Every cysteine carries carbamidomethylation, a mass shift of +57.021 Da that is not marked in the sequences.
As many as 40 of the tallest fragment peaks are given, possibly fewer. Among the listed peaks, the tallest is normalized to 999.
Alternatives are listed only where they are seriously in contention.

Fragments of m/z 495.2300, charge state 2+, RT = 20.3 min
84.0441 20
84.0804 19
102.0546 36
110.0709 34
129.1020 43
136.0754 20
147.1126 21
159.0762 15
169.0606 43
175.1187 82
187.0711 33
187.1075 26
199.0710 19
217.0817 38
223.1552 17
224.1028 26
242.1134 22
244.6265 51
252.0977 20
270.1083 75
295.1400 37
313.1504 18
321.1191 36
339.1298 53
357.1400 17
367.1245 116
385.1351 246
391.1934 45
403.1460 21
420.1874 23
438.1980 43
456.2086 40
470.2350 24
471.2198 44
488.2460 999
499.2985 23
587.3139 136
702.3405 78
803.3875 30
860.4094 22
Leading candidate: EGTDVPSER
Match confidence: confident, 99%
Competing matches: none
Chemical formula: C39H64N12O18
Monoisotopic mass: 988.4462 Da
Explained intensity: 76%
Cleavages seen: 7 of 8
Order not fixed by the main ion series: S7-E8
What each peak is: 175.1187 y1 | 391.1934 y3 | 488.2460 y4 | 244.6265 y4(2+) | 587.3139 y5 | 702.3405 y6 | 803.3875 y7 | 860.4094 y8 | 187.0711 b2 | 403.1460 b4 | 470.2350 y4-18 | 471.2198 y4-17 | 169.0606 b2-18 | 270.1083 b3-18 | 385.1351 b4-18 | 102.0546 a1 | 159.0762 a2 | 199.0710 int(TD-18) | 217.0817 int(TD) | 84.0441 imm(E-18)

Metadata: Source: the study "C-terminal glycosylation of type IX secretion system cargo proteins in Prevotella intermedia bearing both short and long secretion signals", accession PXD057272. Species sampled: Prevotella intermedia ATCC 25611 = DSM 20706. Conditions of this sample: strain: ATCC 25611; medium: brain-heart infusion and tryptic soy broth with hemin, vitamin K and cysteine; time: 24 h growth. Digestion was done with trypsin. Tandem mass spectra were obtained on Orbitrap Fusion Lumos.